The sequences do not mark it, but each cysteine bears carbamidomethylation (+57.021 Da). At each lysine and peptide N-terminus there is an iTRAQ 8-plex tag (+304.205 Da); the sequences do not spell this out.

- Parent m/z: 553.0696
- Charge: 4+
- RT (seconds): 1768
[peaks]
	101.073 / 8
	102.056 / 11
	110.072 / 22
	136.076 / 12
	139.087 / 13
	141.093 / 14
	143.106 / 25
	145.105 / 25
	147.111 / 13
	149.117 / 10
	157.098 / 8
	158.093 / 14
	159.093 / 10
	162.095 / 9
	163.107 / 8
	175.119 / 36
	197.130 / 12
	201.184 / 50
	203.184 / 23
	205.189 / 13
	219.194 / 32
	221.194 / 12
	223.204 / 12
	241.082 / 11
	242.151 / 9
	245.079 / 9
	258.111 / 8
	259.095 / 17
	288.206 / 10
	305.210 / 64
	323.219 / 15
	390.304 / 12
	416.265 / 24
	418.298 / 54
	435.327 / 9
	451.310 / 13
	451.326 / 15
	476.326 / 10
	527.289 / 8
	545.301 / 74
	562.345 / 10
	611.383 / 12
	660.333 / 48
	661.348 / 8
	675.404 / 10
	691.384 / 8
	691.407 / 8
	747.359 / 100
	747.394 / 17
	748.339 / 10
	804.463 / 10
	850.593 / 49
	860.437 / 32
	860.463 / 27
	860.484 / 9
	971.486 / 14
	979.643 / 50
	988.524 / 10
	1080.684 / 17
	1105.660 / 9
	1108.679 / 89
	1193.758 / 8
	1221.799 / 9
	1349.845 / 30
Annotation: 747.36 (y6), 1108.68 (b4), 545.30 (y4), 418.30 (b1), 979.64 (b3), 850.59 (b2), 660.33 (y5), 175.12 (y1), 860.44 (y7), 1349.85 (b6), 416.27 (y3), 1080.68 (a4), 259.10 (int(EE)), 158.09 (y1-NH3), 971.49 (y8-NH3), 611.38 (b5++), 390.30 (a1), 102.06 (imm(E)), 241.08 (int(EE-H2O)), 988.52 (y8), 675.40 (b6++), 288.21 (y2), 245.08 (int(DE)), 242.15 (int(LQ)), 258.11 (int(EQ)), 527.29 (y4-H2O)
Proposed sequence: LKEELQLSDEQLR [almost certain]
PTMs: only the fixed ones | Elemental formula: C82[13C]14H165N25[15N]2O31 | Precursor error: -3.7 ppm | Bonds covered: 12 of 12 | Protein match: VWFA domain-containing protein (VWA8, A0ABI7Y807) | Protein positions: 553-565 | Neutral mass: 2208.249 Da | Residues the ladder does not order: none

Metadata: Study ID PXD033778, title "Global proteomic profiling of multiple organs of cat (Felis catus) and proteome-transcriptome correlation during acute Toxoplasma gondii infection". Organism: Felis catus. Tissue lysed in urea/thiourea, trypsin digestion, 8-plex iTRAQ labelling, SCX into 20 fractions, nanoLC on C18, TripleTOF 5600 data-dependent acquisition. Recorded for this sample: time: 7 days post-infection. Peptides were generated by digestion with trypsin. Instrument = TripleTOF 5600.